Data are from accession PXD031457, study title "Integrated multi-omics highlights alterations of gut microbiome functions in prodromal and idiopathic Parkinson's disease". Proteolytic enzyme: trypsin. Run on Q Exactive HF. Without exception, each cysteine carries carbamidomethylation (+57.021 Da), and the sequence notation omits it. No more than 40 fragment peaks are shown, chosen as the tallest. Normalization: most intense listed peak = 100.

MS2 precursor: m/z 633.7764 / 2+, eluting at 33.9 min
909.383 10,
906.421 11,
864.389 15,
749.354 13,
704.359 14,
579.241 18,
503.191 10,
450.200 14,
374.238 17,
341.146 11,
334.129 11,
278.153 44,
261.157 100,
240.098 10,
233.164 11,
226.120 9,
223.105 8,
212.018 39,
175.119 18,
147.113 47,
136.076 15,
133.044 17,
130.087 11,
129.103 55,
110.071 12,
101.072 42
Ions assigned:
147.113 → y1+
278.153 → y2+
450.200 → y4+
579.241 → y5+
749.354 → y7+
909.383 → y8+
129.103 → y1-H2O+
130.087 → y1-NH3+
341.146 → b4-NH3+
101.072 → a1+
133.044 → imm(C(cam))
Plausible peptides:
* QGTACAVEGDMK (0.99)
Modifications: only the fixed ones; Theoretical neutral mass: 1265.5380 Da; Share of listed intensity explained: 48%; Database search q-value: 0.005; Neutral mass: 1265.538 Da